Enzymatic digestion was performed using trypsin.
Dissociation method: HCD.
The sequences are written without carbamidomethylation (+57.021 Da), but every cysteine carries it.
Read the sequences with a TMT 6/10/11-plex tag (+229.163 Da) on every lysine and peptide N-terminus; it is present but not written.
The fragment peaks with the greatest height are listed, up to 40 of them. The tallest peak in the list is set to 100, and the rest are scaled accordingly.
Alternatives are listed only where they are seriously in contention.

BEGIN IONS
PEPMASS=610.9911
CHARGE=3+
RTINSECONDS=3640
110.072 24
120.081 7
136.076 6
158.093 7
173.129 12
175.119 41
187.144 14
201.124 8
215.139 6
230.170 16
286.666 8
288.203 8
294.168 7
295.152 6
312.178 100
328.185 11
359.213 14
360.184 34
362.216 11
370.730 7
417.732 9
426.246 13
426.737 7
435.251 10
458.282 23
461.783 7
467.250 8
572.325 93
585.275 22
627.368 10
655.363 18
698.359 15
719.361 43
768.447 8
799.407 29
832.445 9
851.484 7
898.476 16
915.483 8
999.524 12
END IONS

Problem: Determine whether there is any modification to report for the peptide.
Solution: Yes, report oxidation on M4.

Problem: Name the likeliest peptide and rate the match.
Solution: EVNM(+15.99)LTVTLSADHR (99%)

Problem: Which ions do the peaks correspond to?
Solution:
175.119	y_1
312.178	y_2
585.275	y_5
698.359	y_6
799.407	y_7
898.476	y_8
999.524	y_9
359.213	b_1
458.282	b_2
572.325	b_3
719.361	b_4
832.445	b_5
158.093	y_1-17
294.168	y_2-18
295.152	y_2-17
655.363	b_4-64
768.447	b_5-64
915.483	b_6-18
173.129	internal TV-28
187.144	internal LT-28
201.124	internal TV
215.139	internal LT
110.072	imm(H)
230.170	cleaved tag

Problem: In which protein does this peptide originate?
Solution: dihydrolipoyllysine-residue acetyltransferase (Dlat, Q9VM14), residues 473 to 486; the same sequence is also encoded elsewhere (other genes: 1).

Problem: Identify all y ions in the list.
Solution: y1, y2, y5, y6, y7, y8 and y9.

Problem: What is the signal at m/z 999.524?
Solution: Assignment for m/z 999.524: y_9, i.e. the last 9 residues (TVTLSADHR), charge 1+.

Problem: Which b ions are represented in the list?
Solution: b1, b2, b3, b4 and b5.